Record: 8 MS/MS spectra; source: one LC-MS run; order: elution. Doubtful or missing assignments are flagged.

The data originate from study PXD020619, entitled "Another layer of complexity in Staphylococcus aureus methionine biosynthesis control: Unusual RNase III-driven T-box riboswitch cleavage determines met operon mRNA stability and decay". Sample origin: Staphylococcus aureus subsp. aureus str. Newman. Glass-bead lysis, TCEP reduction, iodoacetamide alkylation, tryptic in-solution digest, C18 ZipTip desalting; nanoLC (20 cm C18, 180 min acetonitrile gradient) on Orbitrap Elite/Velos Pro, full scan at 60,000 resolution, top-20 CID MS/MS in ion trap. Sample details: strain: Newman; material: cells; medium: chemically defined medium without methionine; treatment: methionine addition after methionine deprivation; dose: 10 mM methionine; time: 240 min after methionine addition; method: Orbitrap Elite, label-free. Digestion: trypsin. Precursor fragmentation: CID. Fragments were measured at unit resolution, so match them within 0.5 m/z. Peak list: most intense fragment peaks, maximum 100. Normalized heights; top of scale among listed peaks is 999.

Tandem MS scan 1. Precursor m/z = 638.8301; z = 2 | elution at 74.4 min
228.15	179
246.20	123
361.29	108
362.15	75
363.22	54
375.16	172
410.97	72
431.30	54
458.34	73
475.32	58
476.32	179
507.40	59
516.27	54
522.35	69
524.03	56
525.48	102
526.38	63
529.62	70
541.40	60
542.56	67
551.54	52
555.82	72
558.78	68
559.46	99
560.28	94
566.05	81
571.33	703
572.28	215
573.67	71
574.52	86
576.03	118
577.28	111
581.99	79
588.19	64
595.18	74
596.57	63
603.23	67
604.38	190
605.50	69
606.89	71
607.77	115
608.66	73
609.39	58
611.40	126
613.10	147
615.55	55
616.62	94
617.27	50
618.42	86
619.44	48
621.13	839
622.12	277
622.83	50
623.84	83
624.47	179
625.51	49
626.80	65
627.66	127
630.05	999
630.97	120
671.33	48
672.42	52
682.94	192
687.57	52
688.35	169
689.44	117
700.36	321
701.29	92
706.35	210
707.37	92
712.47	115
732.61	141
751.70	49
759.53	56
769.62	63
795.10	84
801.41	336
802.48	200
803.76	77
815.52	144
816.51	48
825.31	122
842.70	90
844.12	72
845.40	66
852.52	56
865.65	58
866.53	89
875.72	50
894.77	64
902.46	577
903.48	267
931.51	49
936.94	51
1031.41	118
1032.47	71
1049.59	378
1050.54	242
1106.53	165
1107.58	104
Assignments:
y2 246.20
y3 361.29
y5 571.33
y6 700.36
y7 801.41
y8 902.46
y9 1049.59
y9 2+ 525.48
y10 1106.53
b2 228.15
b3 375.16
b4 476.32
b5 577.28
b6 706.35
b9 1031.41
b6-H2O 688.35
p-H2O 2+ 630.05
y5 iso1 572.28
y6 iso1 701.29
b6 iso1 707.37
y7 iso1 802.48
y8 iso1 903.48
y9 iso1 1050.54
y10 iso1 1107.58
Sequence: (cam)-IGFTTEPIDAR, 70%; alternatively anything else, 30%

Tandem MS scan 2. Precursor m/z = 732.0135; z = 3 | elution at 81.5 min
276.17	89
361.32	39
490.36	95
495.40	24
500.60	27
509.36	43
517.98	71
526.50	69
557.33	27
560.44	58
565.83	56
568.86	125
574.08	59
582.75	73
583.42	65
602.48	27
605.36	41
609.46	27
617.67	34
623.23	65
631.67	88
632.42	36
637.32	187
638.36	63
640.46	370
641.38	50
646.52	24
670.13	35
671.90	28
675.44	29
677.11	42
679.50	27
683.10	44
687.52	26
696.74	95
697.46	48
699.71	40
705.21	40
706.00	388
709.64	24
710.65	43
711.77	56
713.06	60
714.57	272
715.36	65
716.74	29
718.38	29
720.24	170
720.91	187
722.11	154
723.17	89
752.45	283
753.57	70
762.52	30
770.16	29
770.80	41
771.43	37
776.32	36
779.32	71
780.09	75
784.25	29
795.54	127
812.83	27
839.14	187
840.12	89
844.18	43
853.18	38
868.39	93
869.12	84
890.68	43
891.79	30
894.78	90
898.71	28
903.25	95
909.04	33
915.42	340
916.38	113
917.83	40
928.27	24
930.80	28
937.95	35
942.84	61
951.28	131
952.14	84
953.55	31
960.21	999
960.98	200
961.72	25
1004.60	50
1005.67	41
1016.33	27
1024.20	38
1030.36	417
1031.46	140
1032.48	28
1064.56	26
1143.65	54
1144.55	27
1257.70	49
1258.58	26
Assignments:
y3 361.32
y4 490.36
y5 637.32
y7 915.42
y8 1030.36
y9 1143.65
y10 1257.70
y12 2+ 795.54
y13 2+ 839.14
y14 2+ 903.25
y15 2+ 960.21
b2 276.17
b5 605.36
b10 2+ or y15 3+ 640.46
y6 or b6 752.45
y5 iso1 638.36
y7 iso1 916.38
y8 iso1 1031.46
y9 iso1 1144.55
y10 iso1 1258.58
Sequence: FQNQSFK(cam)NLDYDFESVR, 75%; alternatively anything else, 25%

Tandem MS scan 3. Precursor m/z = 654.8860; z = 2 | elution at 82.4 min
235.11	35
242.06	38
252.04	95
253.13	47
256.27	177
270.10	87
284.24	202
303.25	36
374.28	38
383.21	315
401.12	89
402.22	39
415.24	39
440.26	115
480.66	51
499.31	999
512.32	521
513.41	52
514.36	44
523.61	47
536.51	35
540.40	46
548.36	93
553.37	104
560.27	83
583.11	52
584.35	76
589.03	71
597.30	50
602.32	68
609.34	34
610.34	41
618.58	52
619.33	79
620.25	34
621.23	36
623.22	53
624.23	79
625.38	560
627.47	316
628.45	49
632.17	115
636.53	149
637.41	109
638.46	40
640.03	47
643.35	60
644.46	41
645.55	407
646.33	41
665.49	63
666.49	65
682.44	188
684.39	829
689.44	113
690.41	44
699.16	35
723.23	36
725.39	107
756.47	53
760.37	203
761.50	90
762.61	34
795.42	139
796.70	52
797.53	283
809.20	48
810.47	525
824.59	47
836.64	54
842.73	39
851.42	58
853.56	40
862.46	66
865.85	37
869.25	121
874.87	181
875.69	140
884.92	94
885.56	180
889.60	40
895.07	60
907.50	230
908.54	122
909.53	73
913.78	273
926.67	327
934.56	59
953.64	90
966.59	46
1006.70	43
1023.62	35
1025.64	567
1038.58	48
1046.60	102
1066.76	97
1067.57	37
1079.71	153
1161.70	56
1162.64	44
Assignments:
y2 303.25
y3 402.22
y4 499.31
y5 627.47
y6 684.39
y7 797.53
y8 926.67
y9 1025.64
b2 284.24
b3 383.21
b4 512.32
b5 625.38
b6 682.44
b7 810.47
b8 907.50
b9 1006.70
y5-H2O 609.34
y5-NH3 610.34
b8-H2O 889.60
a2 256.27
p-H2O 2+ 645.55
y5 iso1 628.45
Sequence: (cam)-IIVEIGQPVQR, 75%; alternatively anything else, 25%

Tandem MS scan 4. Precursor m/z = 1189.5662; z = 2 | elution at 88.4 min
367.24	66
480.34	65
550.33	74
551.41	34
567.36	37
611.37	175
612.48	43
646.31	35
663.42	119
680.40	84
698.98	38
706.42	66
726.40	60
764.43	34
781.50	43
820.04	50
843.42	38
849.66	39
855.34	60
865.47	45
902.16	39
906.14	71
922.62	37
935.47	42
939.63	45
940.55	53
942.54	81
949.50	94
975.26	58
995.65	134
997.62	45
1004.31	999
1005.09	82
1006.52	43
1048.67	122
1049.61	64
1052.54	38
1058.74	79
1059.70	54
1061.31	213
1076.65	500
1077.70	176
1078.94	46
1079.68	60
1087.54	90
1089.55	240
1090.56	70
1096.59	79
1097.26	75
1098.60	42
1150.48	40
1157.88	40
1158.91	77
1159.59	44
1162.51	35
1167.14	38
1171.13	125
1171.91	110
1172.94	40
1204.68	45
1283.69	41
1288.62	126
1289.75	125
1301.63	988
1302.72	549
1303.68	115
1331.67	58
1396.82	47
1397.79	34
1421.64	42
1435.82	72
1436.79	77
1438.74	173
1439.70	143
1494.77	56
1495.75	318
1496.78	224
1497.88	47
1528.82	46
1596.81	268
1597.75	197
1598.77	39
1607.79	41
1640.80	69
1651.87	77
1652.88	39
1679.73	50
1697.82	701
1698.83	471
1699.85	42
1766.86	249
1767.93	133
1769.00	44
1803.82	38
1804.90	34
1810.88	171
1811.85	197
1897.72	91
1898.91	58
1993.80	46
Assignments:
y3 367.24
y4 480.34
y5 611.37
y6 726.40
y7 855.34
y8 942.54
y9 1089.55
y10 1204.68
y11 1301.63
y12 1438.74
y13 1495.75
y14 1596.81
y15 1697.82
y16 1810.88
y16 2+ 906.14
y18 2+ 1004.31
y19 2+ 1061.31
y20 2+ 1096.59
b6 567.36
b7 680.40
b8 781.50
b10 939.63
b11 1076.65
b13 1288.62
b14 1435.82
b16 1651.87
b17 1766.86
b18 2+ 949.50
y11-H2O 1283.69
y12-NH3 1421.64
y15-H2O 1679.73
b6-NH3 550.33
b7-NH3 663.42
b8-NH3 764.43
b9-NH3 865.47
b10-NH3 922.62
b11-H2O 1058.74
a11 1048.67
a15 1494.77
b20 2+ or y20-H2O 2+ 1087.54
b6-NH3 iso1 551.41
y5 iso1 612.48
b11 iso1 1077.70
y9 iso1 1090.56
b13 iso1 1289.75
y11 iso1 1302.72
b14 iso1 1436.79
y12 iso1 1439.70
y13 iso1 1496.78
y14 iso1 1597.75
b16 iso1 1652.88
y15 iso1 1698.83
b17 iso1 1767.93
y16 iso1 1811.85
Sequence: ANANPVITTGHPDFSEDMLYGK picked at isotope +1, 99%
Calculated mass: 2376.1056 Da
Bonds covered: 17 of 21

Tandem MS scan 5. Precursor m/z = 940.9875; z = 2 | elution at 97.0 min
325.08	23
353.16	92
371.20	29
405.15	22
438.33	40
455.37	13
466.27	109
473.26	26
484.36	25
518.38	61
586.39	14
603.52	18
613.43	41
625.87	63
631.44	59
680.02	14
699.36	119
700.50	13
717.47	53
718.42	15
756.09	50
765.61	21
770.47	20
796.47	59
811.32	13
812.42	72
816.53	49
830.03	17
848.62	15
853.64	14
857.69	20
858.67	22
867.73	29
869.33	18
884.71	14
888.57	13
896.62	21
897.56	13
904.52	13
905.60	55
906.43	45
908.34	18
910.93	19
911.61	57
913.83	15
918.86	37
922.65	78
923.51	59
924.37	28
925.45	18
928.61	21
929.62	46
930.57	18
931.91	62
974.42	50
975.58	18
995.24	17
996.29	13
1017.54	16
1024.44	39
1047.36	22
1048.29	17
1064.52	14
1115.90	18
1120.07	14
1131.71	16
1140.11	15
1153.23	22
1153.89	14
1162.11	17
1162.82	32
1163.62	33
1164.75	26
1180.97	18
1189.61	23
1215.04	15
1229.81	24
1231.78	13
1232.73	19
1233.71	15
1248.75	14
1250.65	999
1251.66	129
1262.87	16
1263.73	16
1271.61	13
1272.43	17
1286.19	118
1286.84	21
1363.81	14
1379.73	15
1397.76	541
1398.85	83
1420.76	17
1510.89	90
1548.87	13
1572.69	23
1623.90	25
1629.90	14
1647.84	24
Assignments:
y4 518.38
y6 796.47
y7 911.61
y8 1024.44
y10 1250.65
y10 2+ 625.87
y11 1397.76
y11 2+ 699.36
y12 1510.89
y12 2+ 756.09
y13 1623.90
y13 2+ 812.42
b3 371.20
b4 484.36
b5 631.44
b13 1647.84
b3-H2O 353.16
b4-H2O 466.27
b5-H2O 613.43
y10 iso1 1251.66
y11 iso1 1398.85
Sequence: EQLIFPEIDYDK(cam)VSK, 70%; alternatively anything else, 30%

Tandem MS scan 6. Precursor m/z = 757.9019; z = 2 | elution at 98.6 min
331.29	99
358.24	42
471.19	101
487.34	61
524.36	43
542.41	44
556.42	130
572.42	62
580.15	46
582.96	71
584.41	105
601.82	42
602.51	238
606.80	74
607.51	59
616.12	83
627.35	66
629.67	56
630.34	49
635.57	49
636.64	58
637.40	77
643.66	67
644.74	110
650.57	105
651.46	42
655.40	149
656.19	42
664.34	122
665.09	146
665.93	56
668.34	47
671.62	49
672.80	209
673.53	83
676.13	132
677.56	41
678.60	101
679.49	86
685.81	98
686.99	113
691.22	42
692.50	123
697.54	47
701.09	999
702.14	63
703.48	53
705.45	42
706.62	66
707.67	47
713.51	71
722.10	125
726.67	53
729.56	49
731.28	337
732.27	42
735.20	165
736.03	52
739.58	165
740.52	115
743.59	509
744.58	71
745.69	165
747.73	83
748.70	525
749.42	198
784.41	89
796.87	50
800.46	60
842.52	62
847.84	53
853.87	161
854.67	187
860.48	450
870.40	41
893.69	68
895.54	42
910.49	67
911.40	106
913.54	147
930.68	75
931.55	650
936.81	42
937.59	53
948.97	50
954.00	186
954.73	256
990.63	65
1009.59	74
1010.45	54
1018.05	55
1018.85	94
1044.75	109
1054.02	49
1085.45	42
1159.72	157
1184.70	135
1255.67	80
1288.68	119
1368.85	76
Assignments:
y3 331.29
y5 487.34
y6 602.51
y7 731.28
y8 860.48
y9 931.55
y10 1044.75
y11 1159.72
y12 1288.68
b4 471.19
b5 584.41
b6 655.40
b7 784.41
b8 913.54
b11 1184.70
b12 1255.67
b13 1368.85
y7-H2O 713.51
y8-H2O 842.52
b6-H2O 637.40
b8-H2O 895.54
a5 556.42
a6 627.35
p-H2O 2+ 748.70
y7 iso1 732.27
Sequence: LLEDLAEEN(deam)GVALK, 98%
Calculated mass: 1513.7876 Da
Bonds covered: 11 of 13

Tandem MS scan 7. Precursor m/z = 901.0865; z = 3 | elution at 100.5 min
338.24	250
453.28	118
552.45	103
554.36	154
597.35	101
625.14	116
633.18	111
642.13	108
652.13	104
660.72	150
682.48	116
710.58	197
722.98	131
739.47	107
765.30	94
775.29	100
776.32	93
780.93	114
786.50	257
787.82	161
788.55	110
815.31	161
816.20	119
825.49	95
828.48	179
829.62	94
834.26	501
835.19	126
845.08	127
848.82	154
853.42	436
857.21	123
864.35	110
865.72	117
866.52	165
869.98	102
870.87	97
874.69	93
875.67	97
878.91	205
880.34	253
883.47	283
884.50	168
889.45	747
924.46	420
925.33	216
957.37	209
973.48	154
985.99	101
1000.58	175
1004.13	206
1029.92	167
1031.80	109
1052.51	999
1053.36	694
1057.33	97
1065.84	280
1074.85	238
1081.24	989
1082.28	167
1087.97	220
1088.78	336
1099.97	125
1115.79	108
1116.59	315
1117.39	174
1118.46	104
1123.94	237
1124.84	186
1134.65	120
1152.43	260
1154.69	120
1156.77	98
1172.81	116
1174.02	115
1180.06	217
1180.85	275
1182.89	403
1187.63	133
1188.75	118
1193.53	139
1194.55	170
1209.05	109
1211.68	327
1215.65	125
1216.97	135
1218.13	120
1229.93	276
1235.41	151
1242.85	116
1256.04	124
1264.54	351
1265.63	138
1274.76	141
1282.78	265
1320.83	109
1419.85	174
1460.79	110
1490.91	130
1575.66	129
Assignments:
y2 338.24
y3 453.28
y5 625.14
y6 739.47
y7 853.42
y8 924.46
y10 1154.69
y11 1211.68
y12 1282.78
y12 2+ 642.13
b10 1134.65
b11 1320.83
b12 1419.85
b12 2+ 710.58
b16 2+ 889.45
b20 2+ 1074.85
b22 2+ 1182.89
b23 2+ 1264.54
y11-H2O 1193.53
y11-NH3 1194.55
y4 or b5-H2O 554.36
b6-H2O or y13-H2O 2+ 682.48
y19 2+ or b20-H2O 2+ 1065.84
Sequence: TIDELKDN(deam)GFWVAGTEANNATDYR, 85%; alternatively anything else, 15%
Calculated mass: 2700.2304 Da
Bonds covered: 13 of 23

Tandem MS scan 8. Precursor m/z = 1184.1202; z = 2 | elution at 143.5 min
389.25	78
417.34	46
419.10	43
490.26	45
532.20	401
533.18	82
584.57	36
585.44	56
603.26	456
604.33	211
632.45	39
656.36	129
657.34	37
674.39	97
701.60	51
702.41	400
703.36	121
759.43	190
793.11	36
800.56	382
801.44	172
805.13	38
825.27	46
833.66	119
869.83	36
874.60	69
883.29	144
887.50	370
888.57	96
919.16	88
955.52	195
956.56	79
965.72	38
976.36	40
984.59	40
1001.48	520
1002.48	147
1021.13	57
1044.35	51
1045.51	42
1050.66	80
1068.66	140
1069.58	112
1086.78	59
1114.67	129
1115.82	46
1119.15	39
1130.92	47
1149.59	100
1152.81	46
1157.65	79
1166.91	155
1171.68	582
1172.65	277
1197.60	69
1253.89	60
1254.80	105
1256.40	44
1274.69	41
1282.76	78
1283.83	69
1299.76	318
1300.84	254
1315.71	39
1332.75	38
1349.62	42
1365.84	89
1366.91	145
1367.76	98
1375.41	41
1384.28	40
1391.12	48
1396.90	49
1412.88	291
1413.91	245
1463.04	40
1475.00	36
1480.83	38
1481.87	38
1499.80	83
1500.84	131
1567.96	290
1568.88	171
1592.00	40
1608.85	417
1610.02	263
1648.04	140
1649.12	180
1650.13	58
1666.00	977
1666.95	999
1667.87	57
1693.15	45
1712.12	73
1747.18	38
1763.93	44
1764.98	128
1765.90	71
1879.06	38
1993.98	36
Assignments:
y4 490.26
y7 800.56
y8 887.50
y9 1001.48
y10 1114.67
y11 1171.68
y12 1299.76
y13 1412.88
y15 1608.85
y15 2+ 805.13
y16 1666.00
y16 2+ 833.66
y17 1764.98
y17 2+ 883.29
b4 417.34
b5 532.20
b6 603.26
b7 702.41
b8 759.43
b10 955.52
b11 1068.66
b13 1253.89
b14 1366.91
b15 1480.83
b16 1567.96
b18 1763.93
y9-NH3 984.59
y12-NH3 1282.76
y15-NH3 1592.00
b6-H2O 585.44
b11-H2O 1050.66
b14-NH3 1349.62
a4 389.25
a7 674.39
b17-NH3 or y16-H2O 1648.04
b5 iso1 533.18
y7 iso1 801.44
y8 iso1 888.57
b10 iso1 956.56
y9 iso1 1002.48
b11 iso1 1069.58
y10 iso1 1115.82
y11 iso1 1172.65
y12-NH3 iso1 1283.83
y12 iso1 1300.84
b14 iso1 1367.76
y13 iso1 1413.91
b15 iso1 1481.87
b16 iso1 1568.88
y15 iso1 1610.02
y16 iso1 1666.95
y17 iso1 1765.90
Sequence: (+26)-LGGYDAVGPVLQGLNSPVNDLSR, 90%
Calculated mass: 2366.2230 Da
Bonds covered: 14 of 22